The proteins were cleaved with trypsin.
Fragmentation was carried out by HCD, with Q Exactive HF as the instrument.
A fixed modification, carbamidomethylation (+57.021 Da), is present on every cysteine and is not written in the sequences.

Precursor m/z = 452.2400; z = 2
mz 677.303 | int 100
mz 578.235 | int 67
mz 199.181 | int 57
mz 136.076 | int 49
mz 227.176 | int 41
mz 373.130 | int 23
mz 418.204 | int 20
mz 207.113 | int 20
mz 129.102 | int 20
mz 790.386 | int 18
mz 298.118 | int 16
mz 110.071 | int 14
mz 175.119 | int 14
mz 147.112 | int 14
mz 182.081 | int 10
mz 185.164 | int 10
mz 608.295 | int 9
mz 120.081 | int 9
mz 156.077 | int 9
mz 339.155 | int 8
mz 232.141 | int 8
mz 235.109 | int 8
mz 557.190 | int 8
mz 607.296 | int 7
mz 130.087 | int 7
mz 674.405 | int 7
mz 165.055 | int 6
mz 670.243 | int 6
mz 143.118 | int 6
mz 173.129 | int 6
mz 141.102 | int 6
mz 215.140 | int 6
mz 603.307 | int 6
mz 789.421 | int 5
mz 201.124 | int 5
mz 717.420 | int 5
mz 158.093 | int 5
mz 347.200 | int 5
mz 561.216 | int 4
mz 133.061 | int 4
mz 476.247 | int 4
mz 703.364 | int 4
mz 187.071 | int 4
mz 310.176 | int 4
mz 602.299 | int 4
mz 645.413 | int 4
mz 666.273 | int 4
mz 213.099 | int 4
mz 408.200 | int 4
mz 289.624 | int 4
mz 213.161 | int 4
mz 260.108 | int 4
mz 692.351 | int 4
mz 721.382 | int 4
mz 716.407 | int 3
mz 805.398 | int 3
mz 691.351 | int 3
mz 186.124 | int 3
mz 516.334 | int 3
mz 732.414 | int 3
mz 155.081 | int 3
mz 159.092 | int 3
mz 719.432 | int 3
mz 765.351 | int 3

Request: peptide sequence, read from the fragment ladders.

For the precursor at m/z 452.2400 in charge state 2+, the neutral mass is 902.465 Da.

y ions, from the C-terminus, starting at water plus a proton (19.018):
y1 175.119: +156.101 = R
y2 232.141: +57.022 = G
y ion 418.204: +186.063 = a gap that could be W, or A + D, or E + G
y ion 578.235: +160.031 = C(+57.02)
y ion 677.303: +99.068 = V
y ion 790.386: +113.083 = L/I
Intact peptide (MH+) less the final y ion: 113.09 = L/I

Combined: LLVC{186.063}GR. These steps give only the mass of each gap. Leu and Ile weigh the same, so both are written L.

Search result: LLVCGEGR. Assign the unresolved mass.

Gap 186.063 -> GE (186.064)
Its calculated mass is 902.464 Da, and the precursor gives 902.465.

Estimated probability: 99%
Ions assigned:
m/z 677.303: y6
m/z 578.235: y5
m/z 199.181: a2
m/z 227.176: b2
m/z 418.204: y4
m/z 790.386: y7
m/z 175.119: y1
m/z 185.164: internal-LV-CO
m/z 339.155: y6++
m/z 232.141: y2
m/z 158.093: y1-NH3
m/z 187.071: internal-GE
m/z 289.624: y5++
m/z 213.161: internal-LV
m/z 260.108: internal-VC